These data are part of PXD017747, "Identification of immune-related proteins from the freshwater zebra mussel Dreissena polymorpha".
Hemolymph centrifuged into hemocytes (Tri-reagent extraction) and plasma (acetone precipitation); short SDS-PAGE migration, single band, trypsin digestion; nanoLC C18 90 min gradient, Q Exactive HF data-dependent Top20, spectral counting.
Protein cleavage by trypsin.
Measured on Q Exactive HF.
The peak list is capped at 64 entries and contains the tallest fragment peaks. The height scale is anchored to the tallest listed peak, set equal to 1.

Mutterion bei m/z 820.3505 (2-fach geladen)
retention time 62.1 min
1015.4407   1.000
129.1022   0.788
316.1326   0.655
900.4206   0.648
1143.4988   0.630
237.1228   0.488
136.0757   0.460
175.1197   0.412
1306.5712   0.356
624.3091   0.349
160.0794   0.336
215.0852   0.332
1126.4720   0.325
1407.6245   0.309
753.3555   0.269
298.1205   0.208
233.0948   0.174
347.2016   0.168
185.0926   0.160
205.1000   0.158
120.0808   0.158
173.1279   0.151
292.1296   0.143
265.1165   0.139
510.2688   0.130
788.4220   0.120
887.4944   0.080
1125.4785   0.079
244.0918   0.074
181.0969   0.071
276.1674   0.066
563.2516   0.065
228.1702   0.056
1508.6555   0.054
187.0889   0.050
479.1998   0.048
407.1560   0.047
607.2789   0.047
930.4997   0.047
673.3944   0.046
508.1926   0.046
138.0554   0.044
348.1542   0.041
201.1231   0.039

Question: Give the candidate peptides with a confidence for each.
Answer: MTTYQDFENYATR
Confidence in the match: 90%

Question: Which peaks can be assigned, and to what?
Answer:
m/z 1015.4407: y8
m/z 316.1326: b3-H2O
m/z 900.4206: y7
m/z 1143.4988: y9
m/z 237.1228: int(TY-CO)
m/z 136.0757: imm Y
m/z 175.1197: y1
m/z 1306.5712: y10
m/z 624.3091: y5
m/z 215.0852: b2-H2O
m/z 1126.4720: y9-NH3
m/z 1407.6245: y11
m/z 753.3555: y6
m/z 233.0948: b2
m/z 347.2016: y3
m/z 205.1000: a2
m/z 120.0808: imm F
m/z 292.1296: int(YQ)
m/z 265.1165: int(TY)
m/z 510.2688: y4
m/z 1125.4785: y9-H2O
m/z 244.0918: int(QD)
m/z 276.1674: y2
m/z 563.2516: y9-H2O^2
m/z 1508.6555: y12
m/z 479.1998: b4-H2O
m/z 407.1560: int(YQD)
m/z 607.2789: y5-NH3

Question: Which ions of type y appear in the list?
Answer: y1, y2, y3, y4, y5, y6, y7, y8, y9, y10, y11 and y12.

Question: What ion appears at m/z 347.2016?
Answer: m/z 347.2016 represents y3, namely the last 3 residues (ATR), charge 1+.

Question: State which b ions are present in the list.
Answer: b2.

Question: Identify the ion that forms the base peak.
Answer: m/z 1015.4407: y8, the last 8 residues (DFENYATR), charge 1+.